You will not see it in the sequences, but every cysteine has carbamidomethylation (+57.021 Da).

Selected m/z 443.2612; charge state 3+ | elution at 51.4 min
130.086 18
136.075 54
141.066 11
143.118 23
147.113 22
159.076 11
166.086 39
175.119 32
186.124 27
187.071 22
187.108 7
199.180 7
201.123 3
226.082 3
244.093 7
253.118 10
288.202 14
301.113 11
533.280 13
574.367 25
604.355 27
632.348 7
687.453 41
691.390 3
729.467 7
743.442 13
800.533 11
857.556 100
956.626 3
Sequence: QDQRLTVLLNK
Probability: 0.98
Intensity explained: 19%
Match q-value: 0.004
Protein match: T cell receptor alpha variable 5 (TRAV5, A0A0B4J249)
Taxon: Homo sapiens
Neutral mass: 1326.762 Da
Ions assigned:
  147.11 y(1)
  687.45 y(6)
  800.53 y(7)
  956.63 y(8)
  244.09 b(2)
  130.09 y(1)-17
  226.08 b(2)-18

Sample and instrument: The sample material stems from Homo sapiens. The digestion used trypsin. The measurements were made on Q Exactive.